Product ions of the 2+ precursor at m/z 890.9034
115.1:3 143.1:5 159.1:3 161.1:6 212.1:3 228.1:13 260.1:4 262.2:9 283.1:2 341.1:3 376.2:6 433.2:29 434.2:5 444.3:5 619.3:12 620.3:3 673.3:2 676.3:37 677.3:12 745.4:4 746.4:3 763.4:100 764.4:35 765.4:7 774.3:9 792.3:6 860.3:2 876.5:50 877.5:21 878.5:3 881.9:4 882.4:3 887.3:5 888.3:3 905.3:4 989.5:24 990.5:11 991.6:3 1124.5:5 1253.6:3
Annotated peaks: 433.2 is y3, 434.2 is y3 M+1, 676.3 is y4, 677.3 is y4 M+1, 774.3 is b6-H2O, 792.3 is b6, 876.5 is y6, 877.5 is y6 M+1, 881.9 is p-H2O++, 887.3 is b7-H2O, 888.3 is b7-H2O M+1, 905.3 is b7, 989.5 is y7, 990.5 is y7 M+1, 1253.6 is y9-NH3
Possible sequences:
* RRVVNS(ph)IAEY(ph)EER: 95%
Calculated mass: 1779.7706 Da
Precursor error: +12.1 ppm
Share of listed intensity explained: 47%
Observed mass: 1779.792 Da
Stretches of unproven order: R1-S6, A8-E9, E11-R13

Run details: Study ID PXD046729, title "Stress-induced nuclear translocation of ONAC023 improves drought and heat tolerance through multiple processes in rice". The sample was prepared from Oryza sativa. Sample details: strain: Zhonghua 11 (japonica); material: seedlings; extract: anti-FLAG immunoprecipitation, in-gel trypsin digest. Mass spectrometer: LTQ Orbitrap Velos. Fragments were measured at unit resolution, so match them within 0.5 m/z.